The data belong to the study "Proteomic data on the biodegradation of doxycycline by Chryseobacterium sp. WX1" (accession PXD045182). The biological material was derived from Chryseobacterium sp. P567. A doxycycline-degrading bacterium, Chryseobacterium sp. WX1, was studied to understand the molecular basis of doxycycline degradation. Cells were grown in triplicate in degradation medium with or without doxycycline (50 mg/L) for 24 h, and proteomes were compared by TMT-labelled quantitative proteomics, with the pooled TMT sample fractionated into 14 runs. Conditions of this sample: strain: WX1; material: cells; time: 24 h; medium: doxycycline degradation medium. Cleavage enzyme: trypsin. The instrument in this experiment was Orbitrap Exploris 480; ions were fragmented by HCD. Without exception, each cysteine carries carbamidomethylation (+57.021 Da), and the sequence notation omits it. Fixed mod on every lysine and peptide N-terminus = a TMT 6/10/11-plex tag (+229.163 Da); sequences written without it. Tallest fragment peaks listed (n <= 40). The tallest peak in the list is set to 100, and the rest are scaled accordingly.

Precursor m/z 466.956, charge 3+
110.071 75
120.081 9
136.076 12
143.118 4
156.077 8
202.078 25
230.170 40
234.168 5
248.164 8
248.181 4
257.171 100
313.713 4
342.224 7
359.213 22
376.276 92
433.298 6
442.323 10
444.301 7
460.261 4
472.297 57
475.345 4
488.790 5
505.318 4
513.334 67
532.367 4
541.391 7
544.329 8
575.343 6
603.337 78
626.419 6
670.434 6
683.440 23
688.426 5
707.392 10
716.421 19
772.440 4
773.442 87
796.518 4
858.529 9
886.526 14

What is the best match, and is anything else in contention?
1) EIMIGIHK, 0.99

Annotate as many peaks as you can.
imm(H) = 110.07, whole tag = 230.17, y2^2 = 257.17, y3^2 = 313.71, y4^2 = 342.22, b1 = 359.21, y1 = 376.28, a2 = 444.30, b2 = 472.30, y2 = 513.33, a3 = 575.34, b3 = 603.34, y3 = 626.42, y4 = 683.44, a4 = 688.43, b4 = 716.42, b5 = 773.44, y5 = 796.52, a6 = 858.53, b6 = 886.53

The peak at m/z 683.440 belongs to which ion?
mz=683.440; ion=y4; description=the last 4 residues (GIHK), charge 1+